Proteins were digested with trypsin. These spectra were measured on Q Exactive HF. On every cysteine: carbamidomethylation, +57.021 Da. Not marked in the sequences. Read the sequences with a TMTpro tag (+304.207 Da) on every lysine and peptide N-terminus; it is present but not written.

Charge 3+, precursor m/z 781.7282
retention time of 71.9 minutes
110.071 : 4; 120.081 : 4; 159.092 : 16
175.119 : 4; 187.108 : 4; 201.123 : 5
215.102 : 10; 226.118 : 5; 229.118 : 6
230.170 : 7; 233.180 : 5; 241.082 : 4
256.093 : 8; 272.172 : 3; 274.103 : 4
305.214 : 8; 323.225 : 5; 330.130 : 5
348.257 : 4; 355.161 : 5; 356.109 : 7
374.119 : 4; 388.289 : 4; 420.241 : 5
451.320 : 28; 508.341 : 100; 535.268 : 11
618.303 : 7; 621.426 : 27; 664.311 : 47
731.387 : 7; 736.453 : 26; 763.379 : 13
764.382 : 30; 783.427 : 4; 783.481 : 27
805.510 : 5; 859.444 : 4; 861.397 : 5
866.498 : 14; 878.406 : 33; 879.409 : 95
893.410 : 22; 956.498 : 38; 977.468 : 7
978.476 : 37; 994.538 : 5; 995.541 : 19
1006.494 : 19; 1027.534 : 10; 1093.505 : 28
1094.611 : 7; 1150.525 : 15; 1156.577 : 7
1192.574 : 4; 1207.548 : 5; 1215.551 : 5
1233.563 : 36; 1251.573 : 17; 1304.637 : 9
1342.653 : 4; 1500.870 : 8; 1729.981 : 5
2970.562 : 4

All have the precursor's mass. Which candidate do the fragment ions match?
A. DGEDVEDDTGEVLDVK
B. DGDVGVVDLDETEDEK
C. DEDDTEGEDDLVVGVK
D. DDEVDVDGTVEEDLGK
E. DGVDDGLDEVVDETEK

Select D (DDEVDVDGTVEEDLGK).

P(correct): 99%
Marked peaks: y1 +K = 451.320 | y2 +G = 508.341 | y3 +L = 621.426 | y4 +D = 736.453 | y6 +EE = 994.538 | b1 +D = 420.241 | b2 +D = 535.268 | b3 +E = 664.311 | b4 +V = 763.379 | b5 +D = 878.406 | b6 +V = 977.468 | internal-DGT-H2O = 256.093 | internal-DGT = 274.103 | internal-DVD = 330.130 | internal-EED-H2O = 356.109 | internal-EED = 374.119 | cleaved tag = 305.214